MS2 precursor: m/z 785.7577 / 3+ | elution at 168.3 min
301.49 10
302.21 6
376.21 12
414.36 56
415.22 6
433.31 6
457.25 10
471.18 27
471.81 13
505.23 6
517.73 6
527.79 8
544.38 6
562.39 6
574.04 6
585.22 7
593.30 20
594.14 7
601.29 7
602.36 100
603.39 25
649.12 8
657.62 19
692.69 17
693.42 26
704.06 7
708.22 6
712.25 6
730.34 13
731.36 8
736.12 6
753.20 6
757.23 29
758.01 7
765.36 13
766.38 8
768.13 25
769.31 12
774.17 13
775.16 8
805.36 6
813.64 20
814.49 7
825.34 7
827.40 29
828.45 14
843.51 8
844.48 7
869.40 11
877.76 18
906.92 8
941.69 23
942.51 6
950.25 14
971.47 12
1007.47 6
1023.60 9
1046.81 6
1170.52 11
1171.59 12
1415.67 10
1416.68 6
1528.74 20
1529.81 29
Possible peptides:
1) ETLISWLQAQMLNPQPEK[TMT6plex] (99%)
Mods: a TMT 6/10/11-plex tag on K18
Molecular formula: C103[13C]4H172N25[15N]O31S
Theoretical neutral mass: 2354.2507 Da
Error: +0.2 ppm
Explained intensity: 59%
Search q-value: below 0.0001
From protein: Exportin-T (XPOT, O43592)
Species: Homo sapiens
Precursor neutral mass: 2354.251 Da
Order not shown by the fragments: E1-I4, W6-L7, P14-Q15
Fragment annotation:
y1+	376.21
y5++	414.36
b4+	457.25
y6++	471.18
y2+	505.23
y7++	527.79
b5+	544.38
y8++	593.30
y3+	602.36
y3+ isotope	603.39
y9++	657.62
y10++	692.69
b6+ or y4+	730.34
y11++	757.23
b13++	765.36
y12++ or b14++	813.64
b7-H2O+	825.34
y5+	827.40
y5+ isotope	828.45
b7+	843.51
b15++	877.76
y13++	906.92
y14++	950.25
b8+	971.47
b10+	1170.52
b13+	1528.74

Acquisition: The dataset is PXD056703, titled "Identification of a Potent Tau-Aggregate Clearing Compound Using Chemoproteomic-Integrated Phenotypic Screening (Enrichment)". Species: Homo sapiens. Sample details: strain: SH-SY5Y; material: cell lysate; extract: streptavidin enrichment of probe-labelled proteins. The proteins had been digested by trypsin. Which instrument and fragmentation? Orbitrap Fusion Lumos and CID. Fragment masses are of low resolution, good to about 0.5 m/z.